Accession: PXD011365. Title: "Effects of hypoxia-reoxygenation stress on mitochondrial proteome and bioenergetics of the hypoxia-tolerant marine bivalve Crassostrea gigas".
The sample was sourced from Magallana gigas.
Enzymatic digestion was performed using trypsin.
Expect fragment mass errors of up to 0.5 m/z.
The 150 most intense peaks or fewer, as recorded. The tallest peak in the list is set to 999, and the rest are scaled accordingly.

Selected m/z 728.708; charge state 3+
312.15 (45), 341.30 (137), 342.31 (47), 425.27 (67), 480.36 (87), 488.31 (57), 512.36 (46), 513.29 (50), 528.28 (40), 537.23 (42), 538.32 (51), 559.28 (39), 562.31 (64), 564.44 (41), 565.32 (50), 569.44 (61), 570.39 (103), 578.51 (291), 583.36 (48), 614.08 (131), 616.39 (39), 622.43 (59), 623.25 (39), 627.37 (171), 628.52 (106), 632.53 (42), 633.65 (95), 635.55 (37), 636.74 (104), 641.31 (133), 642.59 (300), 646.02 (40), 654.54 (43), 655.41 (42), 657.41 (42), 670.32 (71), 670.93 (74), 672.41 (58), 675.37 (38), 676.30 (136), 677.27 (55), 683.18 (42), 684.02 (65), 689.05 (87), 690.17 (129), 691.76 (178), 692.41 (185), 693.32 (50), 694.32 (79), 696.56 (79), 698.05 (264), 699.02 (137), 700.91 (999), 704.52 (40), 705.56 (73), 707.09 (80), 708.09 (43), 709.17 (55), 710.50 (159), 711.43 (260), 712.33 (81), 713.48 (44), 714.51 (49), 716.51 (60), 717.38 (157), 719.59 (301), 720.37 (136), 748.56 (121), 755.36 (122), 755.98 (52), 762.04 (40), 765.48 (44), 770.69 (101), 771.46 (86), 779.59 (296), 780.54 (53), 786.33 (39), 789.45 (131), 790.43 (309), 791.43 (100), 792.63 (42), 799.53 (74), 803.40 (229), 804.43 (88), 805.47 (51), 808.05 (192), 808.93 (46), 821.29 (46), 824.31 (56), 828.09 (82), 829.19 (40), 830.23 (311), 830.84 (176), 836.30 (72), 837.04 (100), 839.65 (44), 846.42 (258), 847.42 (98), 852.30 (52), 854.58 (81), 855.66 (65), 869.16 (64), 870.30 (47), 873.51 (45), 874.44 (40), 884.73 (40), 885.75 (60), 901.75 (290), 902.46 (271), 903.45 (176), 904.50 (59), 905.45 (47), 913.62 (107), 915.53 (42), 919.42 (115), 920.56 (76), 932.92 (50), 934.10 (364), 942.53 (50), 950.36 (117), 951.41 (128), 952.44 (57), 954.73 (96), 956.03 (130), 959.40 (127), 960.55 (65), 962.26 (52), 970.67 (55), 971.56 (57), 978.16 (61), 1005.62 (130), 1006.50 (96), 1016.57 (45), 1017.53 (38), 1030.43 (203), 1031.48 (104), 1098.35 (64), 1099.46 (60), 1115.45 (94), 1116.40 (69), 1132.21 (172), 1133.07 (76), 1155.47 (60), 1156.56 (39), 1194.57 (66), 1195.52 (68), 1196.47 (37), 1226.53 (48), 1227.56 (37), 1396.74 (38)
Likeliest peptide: ATFDKENLTNFLYGGPAAVR
Assignment confidence: very strong, 99%
Could also be: nothing close
Modifications: none; Calculated monoisotopic mass: 2183.1011 Da; Intensity explained: 19%; Protein: Acyl-coenzyme A oxidase (CGI_10028389, K1R7K2); Position in protein: 18-37; Organism: Magallana gigas; Precursor neutral mass: 2183.102 Da; Stretches of unproven order: A1-E6, T9-F11, P16-A18
Explained peaks: 790.43 is y8, 779.59 is b13++, 902.46 is b8-NH3, 698.05 is b12++, 808.05 is b14++, 692.41 is b6, 627.37 is y7, 641.31 is b11++, 789.45 is b7-NH3, 956.03 is b18++, 1005.62 is b19++, 690.17 is y13++, 919.42 is b8, 570.39 is y6, 791.43 is y8 M+1, 633.65 is y12++, 689.05 is b12-H2O++, 693.32 is b6 M+1, 513.29 is y5